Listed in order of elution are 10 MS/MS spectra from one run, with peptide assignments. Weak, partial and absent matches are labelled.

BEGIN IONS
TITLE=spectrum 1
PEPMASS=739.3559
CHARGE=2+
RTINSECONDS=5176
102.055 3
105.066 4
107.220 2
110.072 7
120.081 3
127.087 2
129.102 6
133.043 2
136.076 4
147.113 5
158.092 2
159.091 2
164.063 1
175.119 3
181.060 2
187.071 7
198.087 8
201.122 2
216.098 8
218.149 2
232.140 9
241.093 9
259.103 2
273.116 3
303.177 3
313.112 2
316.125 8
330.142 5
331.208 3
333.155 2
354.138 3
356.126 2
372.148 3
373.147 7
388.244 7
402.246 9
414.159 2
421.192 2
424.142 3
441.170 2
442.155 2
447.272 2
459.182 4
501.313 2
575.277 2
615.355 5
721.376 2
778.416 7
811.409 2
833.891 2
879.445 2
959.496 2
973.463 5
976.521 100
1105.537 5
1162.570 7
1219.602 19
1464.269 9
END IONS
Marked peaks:
175.119: y1+ +R
232.140: y2+ +G
331.208: y3+ +V
402.246: y4+ +A
501.313: y5+ +V
615.355: y6+ +N
778.416: y7+ +Y
976.521: y9+ +PT
1162.570: y11+ +GE
1219.602: y12+ +G
259.103: b2+ +(carb)-SQ
316.125: b3+ +G
373.147: b4+ +G
158.092: y1-NH3+
959.496: y9-NH3+
241.093: b2-H2O+
187.071: int. GE
372.148: int. QGGE
575.277: int. PTYNV
102.055: E immonium
136.076: Y immonium
Top candidate: (carb)-SQGGEPTYNVAVGR
Estimated probability: 90%
Formula: C61H96N20O23
Explained intensity: 62%
Backbone bonds with an ion: 11 of 13
Source protein: Profilin-2 (Pfn2, Q9EPC6)

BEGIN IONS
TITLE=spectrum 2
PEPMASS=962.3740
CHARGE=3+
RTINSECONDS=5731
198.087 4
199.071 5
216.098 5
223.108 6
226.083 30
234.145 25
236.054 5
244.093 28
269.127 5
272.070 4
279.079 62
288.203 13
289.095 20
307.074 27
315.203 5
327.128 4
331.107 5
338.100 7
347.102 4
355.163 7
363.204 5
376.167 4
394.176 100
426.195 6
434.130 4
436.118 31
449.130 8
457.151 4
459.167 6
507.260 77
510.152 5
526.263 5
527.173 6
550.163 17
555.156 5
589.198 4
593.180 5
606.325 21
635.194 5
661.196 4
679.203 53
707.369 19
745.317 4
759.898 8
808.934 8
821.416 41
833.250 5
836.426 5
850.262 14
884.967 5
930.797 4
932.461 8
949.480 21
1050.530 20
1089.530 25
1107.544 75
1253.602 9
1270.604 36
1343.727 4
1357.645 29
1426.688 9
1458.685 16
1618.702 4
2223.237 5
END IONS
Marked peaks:
234.145: y2+ +SK
394.176: y3+ +C(cam)
507.260: y4+ +I
606.325: y5+ +V
707.369: y6+ +T
821.416: y7+ +N
949.480: y8+ +Q
1050.530: y9+ +T
1107.544: y10+ +G
1270.604: y11+ +Y
1357.645: y12+ +S
1458.685: y13+ +T
1618.702: y14+ +C(cam)
307.074: b2+ +C(pyrocam)Y
436.118: b3+ +E
550.163: b4+ +N
679.203: b5+ +E
850.262: b7+ +NG
376.167: y3-H2O+
932.461: y8-NH3+
1089.530: y10-H2O+
1253.602: y11-NH3+
661.196: b5-H2O+
833.250: b7-NH3+
279.079: a2+
198.087: int. NT-H2O
216.098: int. NT
226.083: int. EN-H2O
244.093: int. EN
289.095: int. C(cam)Q
347.102: int. GEC(cam)
449.130: int. C(cam)QC(cam)
Top candidate: C(pyrocam)YENENGEC(cam)QC(cam)TSYGTQNTVIC(cam)SK
Estimated probability: 75%

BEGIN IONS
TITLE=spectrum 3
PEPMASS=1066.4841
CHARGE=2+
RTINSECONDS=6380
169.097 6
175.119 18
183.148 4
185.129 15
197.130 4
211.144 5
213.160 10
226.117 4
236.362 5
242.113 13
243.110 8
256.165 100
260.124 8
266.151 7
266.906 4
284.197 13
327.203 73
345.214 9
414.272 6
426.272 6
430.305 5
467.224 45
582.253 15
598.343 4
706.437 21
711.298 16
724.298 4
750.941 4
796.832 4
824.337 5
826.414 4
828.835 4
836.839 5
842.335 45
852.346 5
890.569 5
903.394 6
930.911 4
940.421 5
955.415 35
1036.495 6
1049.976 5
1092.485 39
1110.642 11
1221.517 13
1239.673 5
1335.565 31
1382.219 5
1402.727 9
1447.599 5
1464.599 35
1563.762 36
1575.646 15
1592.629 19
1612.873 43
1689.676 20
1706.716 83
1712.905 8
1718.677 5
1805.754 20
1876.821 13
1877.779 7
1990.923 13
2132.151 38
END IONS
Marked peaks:
175.119: y1+ +R
467.224: y3+ +YE
582.253: y4+ +D
711.298: y5+ +E
842.335: y6+ +M
955.415: y7+ +L
1092.485: y8+ +H
1221.517: y9+ +E
1335.565: y10+ +N
1464.599: y11+ +E
796.832: y12++ +Q
1706.716: y13+ +N
1805.754: y14+ +V
903.394: y14++
1876.821: y15+ +A
256.165: b2+ +(carb)-VL
327.203: b3+ +A
426.272: b4+ +V
824.337: y6-H2O+
1447.599: y11-NH3+
724.298: y11-NH3++
1575.646: y12-NH3+
1689.676: y13-NH3+
185.129: int. LA
243.110: int. NQ
284.197: int. LAV
Top candidate: (carb)-VLAVNQENEHLMEDYER
Estimated probability: 85%
Formula: C89H138N26O33S
Explained intensity: 65%
Backbone bonds with an ion: 14 of 16

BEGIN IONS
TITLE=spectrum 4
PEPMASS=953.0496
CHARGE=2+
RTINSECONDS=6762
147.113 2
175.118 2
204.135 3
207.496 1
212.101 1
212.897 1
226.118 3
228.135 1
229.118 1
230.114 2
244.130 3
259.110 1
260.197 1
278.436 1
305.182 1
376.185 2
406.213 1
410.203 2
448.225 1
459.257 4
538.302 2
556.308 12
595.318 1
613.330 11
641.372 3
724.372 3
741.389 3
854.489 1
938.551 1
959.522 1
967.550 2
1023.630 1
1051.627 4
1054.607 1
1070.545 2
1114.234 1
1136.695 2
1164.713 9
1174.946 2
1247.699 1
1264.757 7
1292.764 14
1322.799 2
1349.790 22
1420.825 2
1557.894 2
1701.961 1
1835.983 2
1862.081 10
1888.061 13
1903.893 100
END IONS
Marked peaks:
147.113: y1+ +K
204.135: y2+ +G
305.182: y3+ +T
459.257: y5+ +PG
556.308: y6+ +P
613.330: y7+ +G
741.389: y8+ +Q
967.550: y10+ +LI
1420.825: y14+
244.130: b2+ +(carb)-TV
641.372: b5+ +LQR
938.551: b8+ +PLS
1051.627: b9+ +L
1164.713: b10+ +I
1292.764: b11+ +Q
1349.790: b12+ +G
1701.961: b16+
538.302: y6-H2O+
595.318: y7-H2O+
724.372: y8-NH3+
1247.699: y13-NH3+
226.118: b2-H2O+
1023.630: a9+
410.203: int. PPGTG
Top candidate: (carb)-TVLQRPLSLIQGPPGTGK
Estimated probability: 90%
Formula: C84H145N25O25
Explained intensity: 40%
Backbone bonds with an ion: 12 of 17
Source protein: Regulator of nonsense transcripts 1 (Upf1, A0A0U1RS25)

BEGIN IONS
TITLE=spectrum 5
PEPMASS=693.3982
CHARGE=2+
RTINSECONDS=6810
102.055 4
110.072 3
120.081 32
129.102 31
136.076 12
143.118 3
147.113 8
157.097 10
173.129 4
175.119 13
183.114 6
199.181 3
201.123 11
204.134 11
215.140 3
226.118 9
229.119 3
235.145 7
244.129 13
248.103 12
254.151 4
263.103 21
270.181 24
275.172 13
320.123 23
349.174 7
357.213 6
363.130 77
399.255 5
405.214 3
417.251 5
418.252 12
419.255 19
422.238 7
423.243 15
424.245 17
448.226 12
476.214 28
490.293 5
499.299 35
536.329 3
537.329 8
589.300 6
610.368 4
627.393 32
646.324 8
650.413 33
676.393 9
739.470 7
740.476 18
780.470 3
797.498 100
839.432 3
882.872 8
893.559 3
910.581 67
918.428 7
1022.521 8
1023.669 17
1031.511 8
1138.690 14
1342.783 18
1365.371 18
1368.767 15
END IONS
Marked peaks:
175.119: y1+ +R
499.299: y4+ +PVQ
627.393: y5+ +K
740.476: y6+ +I
797.498: y7+ +G
399.255: y7++
910.581: y8+ +L
1023.669: y9+ +I
1138.690: y10+ +D
248.103: b2+ +(carb)-GF
363.130: b3+ +D
476.214: b4+ +I
589.300: b5+ +L
646.324: b6+ +G
610.368: y5-NH3+
780.470: y7-NH3+
893.559: y8-NH3+
201.123: int. DI-CO
229.119: int. DI
263.103: int. FD
120.081: F immonium
Top candidate: (carb)-GFDILGIKPVQR
Estimated probability: 85%
Formula: C63H104N18O17
Explained intensity: 53%
Backbone bonds with an ion: 8 of 11
Source protein: Arginine--tRNA ligase, cytoplasmic (Rars1, P40329)

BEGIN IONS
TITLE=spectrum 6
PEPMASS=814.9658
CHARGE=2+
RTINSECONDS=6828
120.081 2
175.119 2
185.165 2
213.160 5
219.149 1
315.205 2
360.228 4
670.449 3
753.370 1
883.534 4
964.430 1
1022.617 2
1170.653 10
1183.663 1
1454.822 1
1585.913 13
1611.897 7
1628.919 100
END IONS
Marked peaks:
175.119: y1+ +R
883.534: y9+
1183.663: b11+
1454.822: b14+ +LSA
1022.617: y10-NH3+
1628.919: p+
120.081: F immonium
Top candidate: (carb)-TGFQLRPVAGLLSAR
Estimated probability: 30%

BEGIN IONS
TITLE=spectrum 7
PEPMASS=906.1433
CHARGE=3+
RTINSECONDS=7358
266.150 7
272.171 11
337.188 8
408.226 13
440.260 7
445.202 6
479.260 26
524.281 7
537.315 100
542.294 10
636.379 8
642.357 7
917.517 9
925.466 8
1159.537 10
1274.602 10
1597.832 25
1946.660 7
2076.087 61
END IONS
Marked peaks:
272.171: y2+ +PR
440.260: y4+ +PA
537.315: y5+ +P
636.379: y6+ +V
925.466: y9+ +SDS
1274.602: y12+ +DFS
1597.832: y15+ +PLL
2076.087: y21+
542.294: b7+
524.281: b7-H2O+
266.150: int. PPA
337.188: int. PPAA
408.226: int. PPAAA
479.260: int. PPAAAA
Top candidate: AGLSAAAVPPAAAAPLLDFSSDSVPPAPR
Estimated probability: 90%
Formula: C122H194N32O38
Explained intensity: 89%
Backbone bonds with an ion: 9 of 28
Source protein: Reticulon-4 (Rtn4, Q9JK11)

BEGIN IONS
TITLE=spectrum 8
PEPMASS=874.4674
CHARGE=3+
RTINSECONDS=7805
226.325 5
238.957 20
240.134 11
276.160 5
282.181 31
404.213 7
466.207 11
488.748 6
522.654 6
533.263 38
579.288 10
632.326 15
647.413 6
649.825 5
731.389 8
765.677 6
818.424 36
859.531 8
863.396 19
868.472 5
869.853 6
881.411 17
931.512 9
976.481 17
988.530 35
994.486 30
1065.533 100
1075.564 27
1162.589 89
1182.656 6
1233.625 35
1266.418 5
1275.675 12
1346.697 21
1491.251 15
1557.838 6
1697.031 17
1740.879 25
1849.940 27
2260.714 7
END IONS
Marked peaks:
276.160: y2+ +EK
404.213: y3+ +Q
533.263: y4+ +E
632.326: y5+ +V
731.389: y6+ +V
818.424: y7+ +S
931.512: y8+ +L
988.530: y9+ +G
1075.564: y10+ +S
1275.675: y12+ +IS
466.207: b4+
579.288: b5+ +I
881.411: b8+ +NST
994.486: b9+ +I
1065.533: b10+ +A
1162.589: b11+ +P
1233.625: b12+ +A
1346.697: b13+ +L
863.396: b8-H2O+
976.481: b9-H2O+
488.748: b9-H2O++
868.472: p-H2O+++
240.134: int. APA
282.181: int. IAP
Top candidate: (carb)-AVDHINSTIAPALISSGLSVVEQEK
Estimated probability: 60%

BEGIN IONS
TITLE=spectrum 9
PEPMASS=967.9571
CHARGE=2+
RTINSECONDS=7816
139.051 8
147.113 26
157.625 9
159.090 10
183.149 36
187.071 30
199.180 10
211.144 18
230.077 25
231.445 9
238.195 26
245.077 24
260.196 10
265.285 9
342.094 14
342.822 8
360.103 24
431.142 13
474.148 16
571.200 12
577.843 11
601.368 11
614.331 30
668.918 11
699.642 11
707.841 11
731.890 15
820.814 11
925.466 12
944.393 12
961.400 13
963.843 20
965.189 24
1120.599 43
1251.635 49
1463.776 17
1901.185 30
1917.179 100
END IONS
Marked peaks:
147.113: y1+ +K
260.196: y2+ +L
1120.599: y9+
1251.635: y10+ +M
230.077: b2+ +(carb)-AD
474.148: b4+ +ED
571.200: b5+ +P
342.094: int. DED-H2O
360.103: int. DED
Top candidate: (carb)-ADEDPIMGFHQMFLLK
Estimated probability: 30%

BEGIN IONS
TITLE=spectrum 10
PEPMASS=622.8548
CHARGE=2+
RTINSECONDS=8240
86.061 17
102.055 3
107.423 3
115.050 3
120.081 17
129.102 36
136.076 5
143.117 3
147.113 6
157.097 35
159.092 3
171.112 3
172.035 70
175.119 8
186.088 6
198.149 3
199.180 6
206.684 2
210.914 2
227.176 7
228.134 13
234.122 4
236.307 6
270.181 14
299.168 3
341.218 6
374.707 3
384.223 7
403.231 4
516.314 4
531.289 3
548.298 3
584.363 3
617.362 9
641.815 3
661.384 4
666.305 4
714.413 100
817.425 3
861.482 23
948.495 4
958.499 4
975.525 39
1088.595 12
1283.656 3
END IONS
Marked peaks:
175.119: y1+ +R
403.231: y3+ +VE
516.314: y4+ +I
617.362: y5+ +T
714.413: y6+ +P
861.482: y7+ +F
975.525: y8+ +N
157.097: b1+ +(carb)-L
270.181: b2+ +L
384.223: b3+ +N
531.289: b4+ +F
958.499: y8-NH3+
129.102: a1+
228.134: int. LN
102.055: E immonium
120.081: F immonium
Top candidate: (carb)-LLNFPTIVER
Estimated probability: 85%
Formula: C57H93N15O16
Explained intensity: 62%
Backbone bonds with an ion: 8 of 9
Source protein: ATPase Get3 (Get3, G3V9T7)

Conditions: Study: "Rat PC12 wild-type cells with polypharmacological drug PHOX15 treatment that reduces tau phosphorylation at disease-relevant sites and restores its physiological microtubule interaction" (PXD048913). The sample under study is from Rattus norvegicus. NGF-differentiated PC12 cells were lysed in 8 M urea, reduced, alkylated and digested with trypsin/Lys-C; phosphopeptides were enriched with TiO2. Nano-LC on a PepMap C18 column, 180 min gradient, Q Exactive, label-free quantification. The digest was prepared with trypsin. Note that the instrument was Q Exactive.